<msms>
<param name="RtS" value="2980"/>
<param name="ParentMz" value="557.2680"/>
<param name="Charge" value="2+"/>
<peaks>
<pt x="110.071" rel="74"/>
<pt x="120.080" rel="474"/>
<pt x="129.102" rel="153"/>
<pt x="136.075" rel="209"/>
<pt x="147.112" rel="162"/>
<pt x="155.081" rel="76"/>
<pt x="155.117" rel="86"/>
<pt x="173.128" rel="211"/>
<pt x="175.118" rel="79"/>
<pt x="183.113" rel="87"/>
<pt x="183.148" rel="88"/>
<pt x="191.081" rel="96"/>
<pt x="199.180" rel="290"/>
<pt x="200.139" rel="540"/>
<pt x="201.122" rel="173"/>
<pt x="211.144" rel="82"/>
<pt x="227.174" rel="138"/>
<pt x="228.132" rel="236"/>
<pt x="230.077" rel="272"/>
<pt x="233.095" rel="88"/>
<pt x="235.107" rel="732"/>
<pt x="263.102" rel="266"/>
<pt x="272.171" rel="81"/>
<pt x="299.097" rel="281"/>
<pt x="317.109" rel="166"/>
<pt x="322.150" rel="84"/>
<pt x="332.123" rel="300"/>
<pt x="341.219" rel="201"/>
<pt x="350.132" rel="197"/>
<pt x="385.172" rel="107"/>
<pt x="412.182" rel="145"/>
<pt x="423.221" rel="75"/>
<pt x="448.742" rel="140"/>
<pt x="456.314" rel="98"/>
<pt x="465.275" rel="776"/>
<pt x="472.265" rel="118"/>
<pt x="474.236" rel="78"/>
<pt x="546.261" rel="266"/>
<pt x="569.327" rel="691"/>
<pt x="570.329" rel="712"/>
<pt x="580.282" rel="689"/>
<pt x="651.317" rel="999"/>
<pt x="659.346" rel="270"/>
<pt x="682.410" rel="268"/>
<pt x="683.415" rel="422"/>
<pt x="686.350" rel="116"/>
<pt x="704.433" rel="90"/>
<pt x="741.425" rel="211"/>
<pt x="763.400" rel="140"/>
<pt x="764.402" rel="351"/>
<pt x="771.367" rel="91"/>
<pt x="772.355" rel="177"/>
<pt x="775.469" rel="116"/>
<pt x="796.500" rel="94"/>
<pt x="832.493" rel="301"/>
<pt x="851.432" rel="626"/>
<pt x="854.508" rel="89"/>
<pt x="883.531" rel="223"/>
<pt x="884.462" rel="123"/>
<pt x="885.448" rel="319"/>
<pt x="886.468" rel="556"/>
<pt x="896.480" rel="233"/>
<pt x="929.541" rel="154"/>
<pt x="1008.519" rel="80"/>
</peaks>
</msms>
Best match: DFSLAGNFSR, probability 99%
Molecular formula: C49H72N14O16
Bond coverage: 5 of 9
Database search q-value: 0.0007
Residues the ladder does not order: D1-F2, G6-S9
Fragment annotation: imm(F) (120.080); y1+ (175.118); a2+ (235.107); b2+ (263.102); b3-H2O+ (332.123); b3+ (350.132); y5+ (580.282); y6+ (651.317); y7+ (764.402); y8+ (851.432)

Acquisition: The sample material stems from Homo sapiens. Digest: trypsin. Acquisition: HCD on Orbitrap Exploris 480.